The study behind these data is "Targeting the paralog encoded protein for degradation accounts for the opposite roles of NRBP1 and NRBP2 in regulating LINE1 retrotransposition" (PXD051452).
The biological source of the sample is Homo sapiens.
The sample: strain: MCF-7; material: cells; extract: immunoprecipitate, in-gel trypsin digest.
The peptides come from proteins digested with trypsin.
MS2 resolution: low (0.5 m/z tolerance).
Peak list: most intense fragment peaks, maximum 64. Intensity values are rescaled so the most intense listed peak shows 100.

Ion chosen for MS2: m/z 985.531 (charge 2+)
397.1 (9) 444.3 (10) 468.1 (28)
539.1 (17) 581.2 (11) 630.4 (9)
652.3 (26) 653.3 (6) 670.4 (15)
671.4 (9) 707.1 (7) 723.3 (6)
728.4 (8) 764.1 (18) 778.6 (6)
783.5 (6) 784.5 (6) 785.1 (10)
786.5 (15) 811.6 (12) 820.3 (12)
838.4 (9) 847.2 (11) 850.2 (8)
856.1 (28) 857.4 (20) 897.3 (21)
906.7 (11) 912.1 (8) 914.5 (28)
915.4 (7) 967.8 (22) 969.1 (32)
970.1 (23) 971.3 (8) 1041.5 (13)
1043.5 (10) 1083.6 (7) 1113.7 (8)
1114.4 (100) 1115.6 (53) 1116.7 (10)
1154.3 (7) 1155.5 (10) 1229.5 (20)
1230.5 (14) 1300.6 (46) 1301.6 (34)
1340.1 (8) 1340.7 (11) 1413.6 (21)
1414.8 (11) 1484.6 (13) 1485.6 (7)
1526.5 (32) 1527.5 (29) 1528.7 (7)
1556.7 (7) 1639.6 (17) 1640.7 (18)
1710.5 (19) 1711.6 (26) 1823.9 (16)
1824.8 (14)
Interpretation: ASLE[Methyl]AAIADAEQRGELAIK
Assignment confidence: good
Explained intensity: 70% | Cleavages seen: 15 of 18 | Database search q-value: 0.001 | Protein match: Keratin, type II cytoskeletal 8 (KRT8, P05787) | Location: 329-347
Marked peaks: b4-18 = 397.1, y4 = 444.3, b5-18 = 468.1, b6-18 = 539.1, y6 = 630.4, b7-18 = 652.3, b7-18 M+1 = 653.3, b7 = 670.4, b8-18 = 723.3, y15(2+) = 778.6, y7 = 786.5, b16(2+) = 820.3, b9-18 = 838.4, b17(2+) or b9 = 856.1, y8-17 or y17-18(2+) = 897.3, y17(2+) = 906.7, y8 = 914.5, y8 M+1 = 915.4, y9 = 1043.5, y10 = 1114.4, y10 M+1 = 1115.6, y11 = 1229.5, y11 M+1 = 1230.5, y12 = 1300.6, y12 M+1 = 1301.6, b13 = 1340.7, y13 = 1413.6, y13 M+1 = 1414.8, y14 = 1484.6, y14 M+1 = 1485.6, b15 = 1526.5, b15 M+1 = 1527.5, b16 = 1639.6, b16 M+1 = 1640.7, b17 = 1710.5, b18 = 1823.9, b18 M+1 = 1824.8